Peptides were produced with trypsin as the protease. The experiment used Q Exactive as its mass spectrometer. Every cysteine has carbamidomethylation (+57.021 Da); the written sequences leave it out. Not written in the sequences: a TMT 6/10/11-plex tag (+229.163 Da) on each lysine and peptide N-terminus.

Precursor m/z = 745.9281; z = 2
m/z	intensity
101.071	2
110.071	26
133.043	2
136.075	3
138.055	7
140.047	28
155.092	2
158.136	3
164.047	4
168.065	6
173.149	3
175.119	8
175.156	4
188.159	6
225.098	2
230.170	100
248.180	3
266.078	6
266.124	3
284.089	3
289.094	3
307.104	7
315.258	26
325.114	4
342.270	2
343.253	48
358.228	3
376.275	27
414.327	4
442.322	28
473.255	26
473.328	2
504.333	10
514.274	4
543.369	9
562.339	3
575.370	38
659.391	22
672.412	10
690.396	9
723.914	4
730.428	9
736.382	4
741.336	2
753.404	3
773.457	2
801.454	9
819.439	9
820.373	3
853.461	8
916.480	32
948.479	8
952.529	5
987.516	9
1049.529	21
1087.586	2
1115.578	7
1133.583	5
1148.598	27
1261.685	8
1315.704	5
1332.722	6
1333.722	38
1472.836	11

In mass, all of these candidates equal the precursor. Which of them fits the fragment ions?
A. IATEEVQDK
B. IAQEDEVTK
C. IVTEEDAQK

Final answer: C, IVTEEDAQK. Matched b and y ions stand at 4 for A, 4 for B and 16 for C.

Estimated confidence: near certain
Peak annotations: 376.275 -> y1, 504.333 -> y2, 575.370 -> y3, 690.396 -> y4, 819.439 -> y5, 948.479 -> y6, 1049.529 -> y7, 1148.598 -> y8, 343.253 -> b1, 442.322 -> b2, 543.369 -> b3, 672.412 -> b4, 801.454 -> b5, 916.480 -> b6, 987.516 -> b7, 1115.578 -> b8, 315.258 -> a1, 414.327 -> a2, 773.457 -> a5, 1087.586 -> a8, 101.071 -> Q immonium, 230.170 -> tag ion